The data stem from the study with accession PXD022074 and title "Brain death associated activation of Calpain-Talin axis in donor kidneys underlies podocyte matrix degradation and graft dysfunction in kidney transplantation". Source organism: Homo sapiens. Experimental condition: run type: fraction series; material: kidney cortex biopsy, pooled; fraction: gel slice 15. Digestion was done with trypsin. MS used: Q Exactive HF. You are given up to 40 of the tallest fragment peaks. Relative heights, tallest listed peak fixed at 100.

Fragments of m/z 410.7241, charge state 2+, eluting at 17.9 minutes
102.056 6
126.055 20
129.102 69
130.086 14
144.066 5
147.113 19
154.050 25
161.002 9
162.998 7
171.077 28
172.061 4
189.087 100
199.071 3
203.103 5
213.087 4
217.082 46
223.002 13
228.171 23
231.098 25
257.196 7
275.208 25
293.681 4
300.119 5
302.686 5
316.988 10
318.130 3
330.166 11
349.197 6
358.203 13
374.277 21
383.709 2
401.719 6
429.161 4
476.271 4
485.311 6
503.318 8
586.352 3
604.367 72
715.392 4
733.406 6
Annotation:
147.113,y1 +K
275.208,y2 +K
374.277,y3 +V
503.318,y4 +E
604.367,y5 +T
302.686,y5++
733.406,y6 +E
217.082,b2 +SE
318.130,b3 +T
129.102,y1-H2O
130.086,y1-NH3
257.196,y2-H2O
485.311,y4-H2O
586.352,y5-H2O
293.681,y5-H2O++
715.392,y6-H2O
358.203,y6-H2O++
199.071,b2-H2O
300.119,b3-H2O
429.161,b4-H2O
189.087,a2
401.719,precursor-H2O++
203.103,int. ET-CO
213.087,int. ET-H2O
228.171,int. VK
231.098,int. ET
330.166,int. TEV
102.056,imm(E)
Peptide call: SETEVKK (confident, 99%)
Mods: none
Chemical formula: C34H61N9O14
Theoretical neutral mass: 819.4338 Da
Bond coverage: 6 of 6
Species: Homo sapiens